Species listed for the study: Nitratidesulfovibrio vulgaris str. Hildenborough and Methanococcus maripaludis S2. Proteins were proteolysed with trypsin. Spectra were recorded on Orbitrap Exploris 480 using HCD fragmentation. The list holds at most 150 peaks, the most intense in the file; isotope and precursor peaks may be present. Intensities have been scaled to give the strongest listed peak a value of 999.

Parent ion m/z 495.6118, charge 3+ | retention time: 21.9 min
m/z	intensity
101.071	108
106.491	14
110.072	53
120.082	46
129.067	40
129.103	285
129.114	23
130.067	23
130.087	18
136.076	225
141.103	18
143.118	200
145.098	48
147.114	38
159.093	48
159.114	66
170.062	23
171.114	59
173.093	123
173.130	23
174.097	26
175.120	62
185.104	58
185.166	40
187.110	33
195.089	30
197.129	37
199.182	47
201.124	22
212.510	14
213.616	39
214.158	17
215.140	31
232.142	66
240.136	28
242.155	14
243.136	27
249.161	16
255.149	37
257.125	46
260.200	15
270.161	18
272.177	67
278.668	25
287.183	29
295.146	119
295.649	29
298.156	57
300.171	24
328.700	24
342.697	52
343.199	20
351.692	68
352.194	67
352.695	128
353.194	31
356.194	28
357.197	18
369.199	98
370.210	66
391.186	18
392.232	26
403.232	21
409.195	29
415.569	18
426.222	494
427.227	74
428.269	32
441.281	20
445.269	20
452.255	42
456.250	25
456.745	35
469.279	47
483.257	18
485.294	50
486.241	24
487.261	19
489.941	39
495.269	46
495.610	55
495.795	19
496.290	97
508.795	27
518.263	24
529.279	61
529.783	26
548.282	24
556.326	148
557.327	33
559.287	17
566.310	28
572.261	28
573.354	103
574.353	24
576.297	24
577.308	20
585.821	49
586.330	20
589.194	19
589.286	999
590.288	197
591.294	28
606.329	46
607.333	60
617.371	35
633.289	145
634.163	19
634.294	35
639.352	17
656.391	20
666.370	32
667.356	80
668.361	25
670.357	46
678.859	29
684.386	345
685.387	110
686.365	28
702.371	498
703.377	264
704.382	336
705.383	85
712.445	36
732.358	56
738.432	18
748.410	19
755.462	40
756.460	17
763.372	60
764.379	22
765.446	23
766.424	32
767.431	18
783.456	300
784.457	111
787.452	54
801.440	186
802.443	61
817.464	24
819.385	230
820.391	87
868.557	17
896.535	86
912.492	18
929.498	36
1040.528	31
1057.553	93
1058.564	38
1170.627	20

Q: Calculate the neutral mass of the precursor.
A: Neutral mass = 3 × (m/z − 1.00728) = 1483.814 Da.

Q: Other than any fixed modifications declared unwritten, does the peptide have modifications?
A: Modifications to report: none.

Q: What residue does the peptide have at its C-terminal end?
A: Arginine, R.

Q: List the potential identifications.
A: KWLGAQVLYGHGR (0.99)

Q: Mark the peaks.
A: 175.120 [y1] | 232.142 [y2] | 369.199 [y3] | 185.104 [y3(2+)] | 426.222 [y4] | 213.616 [y4(2+)] | 589.286 [y5] | 295.146 [y5(2+)] | 702.371 [y6] | 351.692 [y6(2+)] | 801.440 [y7] | 929.498 [y8] | 1057.553 [y10] | 529.279 [y10(2+)] | 353.194 [y10(3+)] | 1170.627 [y11] | 585.821 [y11(2+)] | 678.859 [y12(2+)] | 428.269 [b3] | 485.294 [b4] | 556.326 [b5] | 278.668 [b5(2+)] | 684.386 [b6] | 342.697 [b6(2+)] | 783.456 [b7] | 392.232 [b7(2+)] | 896.535 [b8] | 409.195 [y4-NH3] | 572.261 [y5-NH3] | 456.745 [y8-NH3(2+)] | 1040.528 [y10-NH3] | 577.308 [y11-NH3(2+)] | 670.357 [y12-NH3(2+)] | 298.156 [b2-NH3] | 666.370 [b6-H2O] | 667.356 [b6-NH3] | 765.446 [b7-H2O] | 766.424 [b7-NH3] | 287.183 [a2] | 656.391 [a6] | 755.462 [a7] | 489.941 [precursor-NH3(3+)] | 495.610 [precursor(3+)] | 129.067 [GA internal] | 143.118 [LG-CO internal] | 171.114 [LG internal] | 195.089 [GH internal] | 257.125 [GAQ internal] | 272.177 [WL-CO internal] | 300.171 [WL internal] | 356.194 [GAQV internal] | 370.210 [LGAQ internal] | 101.071 [immonium Q] | 110.072 [immonium H] | 129.114 [immonium R] | 136.076 [immonium Y] | 159.093 [immonium W] | 295.649 [y5(2+) isotope] | 343.199 [b6(2+) isotope] | 427.227 [y4 isotope] | 529.783 [y10(2+) isotope] | 557.327 [b5 isotope] | 590.288 [y5 isotope] | 591.294 [y5 2nd isotope] | 668.361 [b6-NH3 isotope] | 685.387 [b6 isotope] | 703.377 [y6 isotope] | 756.460 [a7 isotope] | 767.431 [b7-NH3 isotope] | 784.457 [b7 isotope] | 802.443 [y7 isotope] | 1058.564 [y10 isotope]